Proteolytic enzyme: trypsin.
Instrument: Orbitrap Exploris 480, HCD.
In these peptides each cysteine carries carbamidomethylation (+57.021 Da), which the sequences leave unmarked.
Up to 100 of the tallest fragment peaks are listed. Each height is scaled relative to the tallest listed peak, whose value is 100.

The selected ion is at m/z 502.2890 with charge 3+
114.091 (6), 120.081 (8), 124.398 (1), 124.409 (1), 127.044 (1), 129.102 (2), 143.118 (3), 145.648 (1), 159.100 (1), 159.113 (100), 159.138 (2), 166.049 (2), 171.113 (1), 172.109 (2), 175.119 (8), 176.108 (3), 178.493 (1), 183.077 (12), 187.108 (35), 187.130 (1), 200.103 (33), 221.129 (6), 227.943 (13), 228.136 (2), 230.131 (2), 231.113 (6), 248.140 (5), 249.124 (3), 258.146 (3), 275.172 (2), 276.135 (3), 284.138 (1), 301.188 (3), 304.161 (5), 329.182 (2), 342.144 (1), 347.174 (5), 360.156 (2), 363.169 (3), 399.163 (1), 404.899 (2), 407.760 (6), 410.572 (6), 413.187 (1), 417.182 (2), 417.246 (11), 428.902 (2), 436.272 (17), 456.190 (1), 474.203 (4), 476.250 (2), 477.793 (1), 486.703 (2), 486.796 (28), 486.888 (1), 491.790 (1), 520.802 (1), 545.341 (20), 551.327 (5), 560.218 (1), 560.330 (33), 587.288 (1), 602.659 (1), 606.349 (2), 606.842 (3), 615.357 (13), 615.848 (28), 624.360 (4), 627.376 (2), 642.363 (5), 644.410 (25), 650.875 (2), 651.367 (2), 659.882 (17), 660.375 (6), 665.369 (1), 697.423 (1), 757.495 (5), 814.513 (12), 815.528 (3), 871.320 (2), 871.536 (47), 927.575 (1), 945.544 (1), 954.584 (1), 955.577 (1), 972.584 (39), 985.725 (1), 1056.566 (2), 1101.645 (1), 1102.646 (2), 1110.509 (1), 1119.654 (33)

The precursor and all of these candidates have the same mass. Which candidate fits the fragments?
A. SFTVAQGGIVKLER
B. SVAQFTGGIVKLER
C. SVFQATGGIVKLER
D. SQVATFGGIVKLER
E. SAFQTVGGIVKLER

Answer: B
Counting the matched b and y ions gives 10 for A, 18 for B, 14 for C, 12 for D and 10 for E.

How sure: 99%
Fragment assignments: imm F (120.081), internal-VA-CO (143.118), a2 (159.113), internal-VA (171.113), internal-AQ-CO (172.109), y1 (175.119), b2 (187.108), internal-AQ (200.103), internal-FT-CO (221.129), internal-GGI (228.136), internal-FT-H2O (231.113), internal-QF-CO (248.140), internal-FT (249.124), b3 (258.146), internal-QF (276.135), y2 (304.161), internal-TGGI (329.182), internal-AQF (347.174), internal-FTGG (363.169), y7++ (407.760), y3 (417.246), y8++ (436.272), y9-H2O++ (477.793), y9++ (486.796), y4 (545.341), y10-H2O++ (551.327), y10++ (560.330), y11-H2O++ (615.357), y11-NH3++ (615.848), y11++ (624.360), y5 (644.410), y12-H2O++ (650.875), y12-NH3++ (651.367), y12++ (659.882), y6 (757.495), y7 (814.513), y8 (871.536), y9 (972.584), y10-H2O (1101.645), y10-H2O isotope (1102.646), y10 (1119.654)